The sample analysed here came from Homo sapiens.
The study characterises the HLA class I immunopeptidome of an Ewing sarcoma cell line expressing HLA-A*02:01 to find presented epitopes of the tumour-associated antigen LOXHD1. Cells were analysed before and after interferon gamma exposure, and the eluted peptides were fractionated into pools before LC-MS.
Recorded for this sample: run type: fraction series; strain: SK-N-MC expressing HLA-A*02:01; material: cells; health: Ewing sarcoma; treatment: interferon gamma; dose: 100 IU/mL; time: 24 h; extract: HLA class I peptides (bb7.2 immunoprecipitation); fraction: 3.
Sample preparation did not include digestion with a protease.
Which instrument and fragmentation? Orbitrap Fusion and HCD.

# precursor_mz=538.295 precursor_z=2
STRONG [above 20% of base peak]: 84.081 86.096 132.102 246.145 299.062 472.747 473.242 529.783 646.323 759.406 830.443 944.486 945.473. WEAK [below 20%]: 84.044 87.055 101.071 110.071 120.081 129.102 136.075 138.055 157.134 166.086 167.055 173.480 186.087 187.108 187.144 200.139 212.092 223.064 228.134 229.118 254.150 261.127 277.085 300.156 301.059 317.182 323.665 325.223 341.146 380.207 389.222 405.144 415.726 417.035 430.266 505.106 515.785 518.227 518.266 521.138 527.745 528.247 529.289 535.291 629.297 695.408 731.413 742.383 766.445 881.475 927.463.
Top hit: KLM(ox)EQLANI
Probability: 0.50
Runners-up: KLM(ox)EQLANL, probability 0.50
I/L variants: identical fragment masses.
Annotated peaks for the leading candidate:
Imm-L/I 86.096
b7 830.443
b6 759.406
y2 246.145
b5 646.323
b8 2+ 472.747
precursor-NH3 2+ 529.783
b8 944.486
y1 132.102
Imm-K-NH3 84.081
y2-NH3 229.118
precursor-H2O 2+ 529.289
Imm-N 87.055
int. AN 186.087
Imm-E-H2O 84.044
b7 2+ 415.726
y3 317.182
b7-CH4SO 766.445
b5-NH3 629.297
b3 389.222
b6 2+ 380.207
int. M(ox)EQ 405.144
b4 518.266
y3-NH3 300.156
Imm-Q 101.071
int. LM(ox)EQ 518.227
b3-CH4SO 325.223
int. M(ox)E 277.085
b5 2+ 323.665
a6 731.413
y2-H2O 228.134
b6-CH4SO 695.408
int. LM(ox) 261.127
b6-NH3 742.383
b8-NH3 927.463
y4 430.266